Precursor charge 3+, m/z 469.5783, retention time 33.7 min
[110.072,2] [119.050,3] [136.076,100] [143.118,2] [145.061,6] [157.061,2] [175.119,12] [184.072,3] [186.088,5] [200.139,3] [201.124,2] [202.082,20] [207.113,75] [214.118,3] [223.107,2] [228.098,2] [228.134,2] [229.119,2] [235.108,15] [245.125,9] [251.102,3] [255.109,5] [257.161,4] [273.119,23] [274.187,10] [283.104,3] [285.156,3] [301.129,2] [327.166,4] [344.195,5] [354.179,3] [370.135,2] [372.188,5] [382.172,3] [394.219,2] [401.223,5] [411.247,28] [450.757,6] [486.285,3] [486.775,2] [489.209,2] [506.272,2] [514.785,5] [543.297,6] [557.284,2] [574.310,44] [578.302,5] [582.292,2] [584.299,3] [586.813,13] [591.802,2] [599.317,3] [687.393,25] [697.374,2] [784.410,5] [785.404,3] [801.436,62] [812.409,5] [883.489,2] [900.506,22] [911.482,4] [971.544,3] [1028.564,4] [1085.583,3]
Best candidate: AYSGGAVNLYHVR (prob. 99%)
Formula: C63H95N19O18
Calculated mass: 1405.7102 Da
Cleavages seen: 11 of 12
Protein match: Proteasome subunit beta type-5 (PSMB5, P28074)
Protein's organism: Homo sapiens
Neutral mass: 1405.713 Da
Residues the ladder does not order: A1-Y2
Ion assignments: imm. H (110.072), imm. Y (136.076), int(SG) (145.061), y1 (175.119), int(SGG-H2O) (184.072), int(GGA) (186.088), int(NL-CO) (200.139), int(SGG) (202.082), a2 (207.113), int(VN) (214.118), int(YS-CO) (223.107), int(NL) (228.134), b2 (235.108), int(YS) (251.102), y2-NH3 (257.161), int(SGGA) (273.119), y2 (274.187), int(AVN) (285.156), int(YH) (301.129), y3-NH3 (394.219), y6(2+) (401.223), y3 (411.247), y7(2+) (450.757), b6-H2O (489.209), y9-NH3(2+) (506.272), y9(2+) (514.785), y10(2+) (543.297), y4-NH3 (557.284), y4 (574.310), y11-NH3(2+) (578.302), y11(2+) (586.813), y5 (687.393), y6-NH3 (784.410), y6 (801.436), y7 (900.506), y8 (971.544), y9 (1028.564), y10 (1085.583)

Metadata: The material is from Homo sapiens. Dissociation method: HCD.